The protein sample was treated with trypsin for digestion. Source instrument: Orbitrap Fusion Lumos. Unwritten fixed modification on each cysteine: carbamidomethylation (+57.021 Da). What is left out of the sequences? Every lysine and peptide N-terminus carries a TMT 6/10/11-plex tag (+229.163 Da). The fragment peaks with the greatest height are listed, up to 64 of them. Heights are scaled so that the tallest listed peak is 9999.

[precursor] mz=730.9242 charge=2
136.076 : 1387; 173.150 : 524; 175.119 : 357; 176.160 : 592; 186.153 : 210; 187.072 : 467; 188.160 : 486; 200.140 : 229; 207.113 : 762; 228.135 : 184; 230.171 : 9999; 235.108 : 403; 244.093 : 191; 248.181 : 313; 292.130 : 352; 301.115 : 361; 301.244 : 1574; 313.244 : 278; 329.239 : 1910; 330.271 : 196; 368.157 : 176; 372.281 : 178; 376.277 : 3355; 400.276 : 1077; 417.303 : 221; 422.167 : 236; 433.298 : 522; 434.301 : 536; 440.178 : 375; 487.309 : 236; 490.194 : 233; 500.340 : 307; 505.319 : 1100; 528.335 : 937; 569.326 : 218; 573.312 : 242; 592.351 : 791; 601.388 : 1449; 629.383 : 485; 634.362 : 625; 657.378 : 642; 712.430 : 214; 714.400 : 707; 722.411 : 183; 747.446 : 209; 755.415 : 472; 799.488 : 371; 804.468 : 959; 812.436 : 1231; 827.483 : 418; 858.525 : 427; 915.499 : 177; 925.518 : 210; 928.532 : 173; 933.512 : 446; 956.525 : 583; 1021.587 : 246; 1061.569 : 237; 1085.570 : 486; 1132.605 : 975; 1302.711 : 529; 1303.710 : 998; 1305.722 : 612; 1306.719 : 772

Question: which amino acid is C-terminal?
Residue: lysine (K).

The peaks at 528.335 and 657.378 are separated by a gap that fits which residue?
That is a gap of 129.043, so it matches glutamate (E) (residue mass 129.043).

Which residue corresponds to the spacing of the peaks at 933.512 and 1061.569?
Gap: 128.057 | Match: glutamine (Q) | Residue mass: 128.059

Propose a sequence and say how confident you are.
VAQEGLEEK 99%

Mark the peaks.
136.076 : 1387 none; 173.150 : 524 none; 175.119 : 357 none; 176.160 : 592 none; 186.153 : 210 none; 187.072 : 467 none; 188.160 : 486 none; 200.140 : 229 none; 207.113 : 762 none; 228.135 : 184 none; 230.171 : 9999 cleaved tag; 235.108 : 403 none; 244.093 : 191 none; 248.181 : 313 none; 292.130 : 352 none; 301.115 : 361 none; 301.244 : 1574 a1; 313.244 : 278 none; 329.239 : 1910 b1; 330.271 : 196 none; 368.157 : 176 none; 372.281 : 178 a2; 376.277 : 3355 y1; 400.276 : 1077 b2; 417.303 : 221 none; 422.167 : 236 none; 433.298 : 522 none; 434.301 : 536 none; 440.178 : 375 none; 487.309 : 236 y2-H2O; 490.194 : 233 none; 500.340 : 307 a3; 505.319 : 1100 y2; 528.335 : 937 b3; 569.326 : 218 none; 573.312 : 242 none; 592.351 : 791 none; 601.388 : 1449 none; 629.383 : 485 a4; 634.362 : 625 y3; 657.378 : 642 b4; 712.430 : 214 none; 714.400 : 707 b5; 722.411 : 183 precursor-NH3^2; 747.446 : 209 y4; 755.415 : 472 none; 799.488 : 371 a6; 804.468 : 959 y5; 812.436 : 1231 none; 827.483 : 418 b6; 858.525 : 427 none; 915.499 : 177 y6-H2O; 925.518 : 210 none; 928.532 : 173 a7; 933.512 : 446 y6; 956.525 : 583 b7; 1021.587 : 246 none; 1061.569 : 237 y7; 1085.570 : 486 b8; 1132.605 : 975 y8; 1302.711 : 529 none; 1303.710 : 998 none; 1305.722 : 612 none; 1306.719 : 772 none

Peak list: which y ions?
y1, y2, y3, y4, y5, y6, y7 and y8.